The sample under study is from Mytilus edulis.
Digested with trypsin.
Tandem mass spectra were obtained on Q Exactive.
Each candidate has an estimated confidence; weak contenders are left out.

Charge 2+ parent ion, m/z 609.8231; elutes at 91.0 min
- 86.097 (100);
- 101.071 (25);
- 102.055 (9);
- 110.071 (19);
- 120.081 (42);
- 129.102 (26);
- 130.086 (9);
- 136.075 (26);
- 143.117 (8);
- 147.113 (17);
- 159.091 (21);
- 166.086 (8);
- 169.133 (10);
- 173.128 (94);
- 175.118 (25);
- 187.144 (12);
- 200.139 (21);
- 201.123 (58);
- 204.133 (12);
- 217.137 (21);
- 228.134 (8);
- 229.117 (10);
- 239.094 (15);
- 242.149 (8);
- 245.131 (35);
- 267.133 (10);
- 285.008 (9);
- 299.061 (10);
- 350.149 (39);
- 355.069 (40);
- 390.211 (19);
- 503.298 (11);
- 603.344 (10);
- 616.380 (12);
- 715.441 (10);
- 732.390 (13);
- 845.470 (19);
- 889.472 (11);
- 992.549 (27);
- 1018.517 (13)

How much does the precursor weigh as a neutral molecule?
Neutral mass: 1217.632 Da; formula: (m/z − 1.00728) × 2.

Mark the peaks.
147.113 = y1 +K | 204.133 = y2 +G | 390.211 = y3 +W | 503.298 = y4 +L | 616.380 = y5 +L | 889.472 = y8 +TDG | 1018.517 = y9 +E | 201.123 = b2 +TV | 129.102 = y1-H2O | 130.086 = y1-NH3 | 173.128 = a2 | 229.117 = int(VE) | 86.097 = imm. L/I | 102.055 = imm. E | 159.091 = imm. W

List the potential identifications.
#1 TVETDGLLWGK 99%

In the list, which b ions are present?
b2.

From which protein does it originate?
EEF1B (MEDL_3628, A0A8S3PWJ8), residues 157 to 167.

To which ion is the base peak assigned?
It is imm. L/I at m/z 86.097: the immonium ion of leucine or isoleucine.